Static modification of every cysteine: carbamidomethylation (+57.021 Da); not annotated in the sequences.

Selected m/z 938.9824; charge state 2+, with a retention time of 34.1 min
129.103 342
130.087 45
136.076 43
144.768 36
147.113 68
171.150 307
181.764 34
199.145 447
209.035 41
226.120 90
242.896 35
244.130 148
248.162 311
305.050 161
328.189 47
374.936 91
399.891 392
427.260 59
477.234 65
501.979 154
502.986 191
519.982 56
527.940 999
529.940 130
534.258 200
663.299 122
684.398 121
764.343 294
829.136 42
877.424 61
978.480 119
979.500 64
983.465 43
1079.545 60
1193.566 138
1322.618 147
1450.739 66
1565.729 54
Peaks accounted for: 147.113 -> y1 +K, 248.162 -> y2 +T, 477.234 -> y5 +GGD, 534.258 -> y6 +G, 663.299 -> y7 +E, 764.343 -> y8 +T, 877.424 -> y9 +I, 978.480 -> y10 +T, 1079.545 -> y11 +T, 1193.566 -> y12 +N, 1322.618 -> y13 +E, 1450.739 -> y14 +K, 1565.729 -> y15 +D, 199.145 -> b2 +VV, 427.260 -> b4 +ID, 684.398 -> b6 +KE, 129.103 -> y1-H2O, 130.087 -> y1-NH3, 171.150 -> a2, 244.130 -> internal-DK, 328.189 -> internal-VID
Peptide: VVIDKENTTITEGGGDTK
Match probability: 0.99
Molecular formula: C78H133N21O32; Monoisotopic mass: 1875.9426 Da; Precursor mass error: +4.1 ppm; Explained intensity: 55%; Cleavages seen: 14 of 17; Precursor neutral mass: 1875.950 Da

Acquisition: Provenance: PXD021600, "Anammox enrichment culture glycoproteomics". Organisms in this study: Candidatus Kuenenia stuttgartensis and Candidatus Brocadia sapporoensis. Recorded for this sample: material: enrichment culture biomass. Enzyme: trypsin. Note that the data were acquired on Q Exactive with HCD fragmentation.